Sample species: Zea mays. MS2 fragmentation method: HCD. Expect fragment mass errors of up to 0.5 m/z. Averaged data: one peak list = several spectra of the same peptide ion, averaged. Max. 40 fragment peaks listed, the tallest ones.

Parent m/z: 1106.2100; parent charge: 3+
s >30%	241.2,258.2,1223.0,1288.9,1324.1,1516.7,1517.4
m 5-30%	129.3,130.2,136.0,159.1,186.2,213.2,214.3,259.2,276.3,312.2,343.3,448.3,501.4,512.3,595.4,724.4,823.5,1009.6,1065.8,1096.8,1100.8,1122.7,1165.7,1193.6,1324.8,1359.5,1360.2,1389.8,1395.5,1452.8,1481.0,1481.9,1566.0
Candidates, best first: {"WVAGDAAAMDSITARPDQAPVALSVVEFGDEK": "near certain"}
Intensity explained: 52%
Backbone bonds with an ion: 14 of 31
Order taken from the database: V2-A3, G4-A6, A8-M9, D10-A19, P20-V21, S24-V25, G29-D30, E31-K32
Marked peaks: 159.1: imm. W, 258.2: a2, 276.3: y2, 448.3: y4, 501.4: a5, 595.4: y5, 724.4: y6, 823.5: y7, 1009.6: y9, 1122.7: y10, 1193.6: y11, 1223.0: y23²⁺, 1324.1: y25²⁺, 1359.5: y26²⁺, 1389.8: y13, 1481.0: y29²⁺, 1516.7: b15 or y30²⁺, 1566.0: y31²⁺